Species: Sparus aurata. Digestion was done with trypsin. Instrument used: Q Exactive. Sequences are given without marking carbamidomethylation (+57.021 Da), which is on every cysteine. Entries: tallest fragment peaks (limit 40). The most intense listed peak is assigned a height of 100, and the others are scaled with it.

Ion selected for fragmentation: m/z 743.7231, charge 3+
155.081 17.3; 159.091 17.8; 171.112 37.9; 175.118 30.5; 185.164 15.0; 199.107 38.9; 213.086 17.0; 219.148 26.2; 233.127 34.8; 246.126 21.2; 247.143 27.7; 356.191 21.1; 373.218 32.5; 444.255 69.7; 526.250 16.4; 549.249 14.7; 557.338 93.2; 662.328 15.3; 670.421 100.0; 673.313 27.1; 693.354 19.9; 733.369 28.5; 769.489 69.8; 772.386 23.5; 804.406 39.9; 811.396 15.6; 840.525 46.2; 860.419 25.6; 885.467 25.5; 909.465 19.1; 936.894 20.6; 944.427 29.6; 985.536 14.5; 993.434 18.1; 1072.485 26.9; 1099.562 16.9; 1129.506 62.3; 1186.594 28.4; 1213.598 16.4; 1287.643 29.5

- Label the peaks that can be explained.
  175.118 -> y1 +R; 373.218 -> y3 +PT; 444.255 -> y4 +A; 557.338 -> y5 +L; 670.421 -> y6 +I; 769.489 -> y7 +V; 840.525 -> y8 +A; 944.427 -> b8; 1072.485 -> b9 +Q; 1129.506 -> b10 +G; 356.191 -> y3-NH3; 811.396 -> b7-H2O; 155.081 -> GP internal; 171.112 -> AV internal; 199.107 -> PT internal

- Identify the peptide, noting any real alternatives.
  IDRIEDSDQGPYAVILAPTR (prob. 0.99)

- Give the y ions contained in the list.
  y1, y3, y4, y5, y6, y7 and y8.

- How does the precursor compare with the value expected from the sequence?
  The expected m/z is 743.7218, making the error +1.7 ppm.